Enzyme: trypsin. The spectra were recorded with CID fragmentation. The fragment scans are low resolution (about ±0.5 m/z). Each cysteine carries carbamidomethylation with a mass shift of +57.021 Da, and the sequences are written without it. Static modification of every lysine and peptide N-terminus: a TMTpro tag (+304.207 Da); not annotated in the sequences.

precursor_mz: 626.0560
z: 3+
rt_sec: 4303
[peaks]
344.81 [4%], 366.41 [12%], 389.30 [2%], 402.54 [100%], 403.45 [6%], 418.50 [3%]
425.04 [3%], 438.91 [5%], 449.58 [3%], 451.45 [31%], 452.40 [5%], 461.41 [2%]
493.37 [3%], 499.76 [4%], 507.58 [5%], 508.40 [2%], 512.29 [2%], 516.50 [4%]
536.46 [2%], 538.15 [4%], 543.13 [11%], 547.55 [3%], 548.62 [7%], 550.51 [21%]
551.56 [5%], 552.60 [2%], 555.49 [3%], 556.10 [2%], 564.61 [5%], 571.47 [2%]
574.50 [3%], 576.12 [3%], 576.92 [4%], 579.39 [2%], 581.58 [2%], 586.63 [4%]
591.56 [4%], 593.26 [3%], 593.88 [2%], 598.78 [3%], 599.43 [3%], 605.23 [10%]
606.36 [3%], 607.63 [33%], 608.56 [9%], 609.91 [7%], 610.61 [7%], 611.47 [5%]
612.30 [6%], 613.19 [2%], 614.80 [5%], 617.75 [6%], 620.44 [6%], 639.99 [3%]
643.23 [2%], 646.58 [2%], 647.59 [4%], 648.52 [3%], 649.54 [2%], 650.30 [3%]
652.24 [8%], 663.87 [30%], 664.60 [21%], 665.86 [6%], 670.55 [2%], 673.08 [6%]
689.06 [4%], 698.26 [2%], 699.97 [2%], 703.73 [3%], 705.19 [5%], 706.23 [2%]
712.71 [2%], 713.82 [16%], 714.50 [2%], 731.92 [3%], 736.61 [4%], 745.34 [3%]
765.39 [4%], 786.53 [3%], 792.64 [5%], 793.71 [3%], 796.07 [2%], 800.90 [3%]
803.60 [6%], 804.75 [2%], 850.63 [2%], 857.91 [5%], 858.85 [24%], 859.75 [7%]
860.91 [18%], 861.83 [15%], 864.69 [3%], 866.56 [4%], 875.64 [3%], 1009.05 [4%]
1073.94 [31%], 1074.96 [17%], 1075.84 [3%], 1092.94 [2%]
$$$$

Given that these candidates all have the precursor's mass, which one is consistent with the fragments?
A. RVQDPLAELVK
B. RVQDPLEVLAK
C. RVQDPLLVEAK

A, RVQDPLAELVK. Matches (b and y ions) = 13 for A, 9 for B and 9 for C.

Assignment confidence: confident, 99%
Ion assignments: 402.54 = b4++, 451.45 = y1+, 452.40 = y1+ iso1, 461.41 = b1+, 543.13 = b7++, 550.51 = y2+, 551.56 = y2+ iso1, 607.63 = b8++, 663.87 = b9++, 713.82 = b10++, 792.64 = y4+, 793.71 = y4+ iso1, 803.60 = b4+, 804.75 = b4+ iso1, 1073.94 = y7+, 1074.96 = y7+ iso1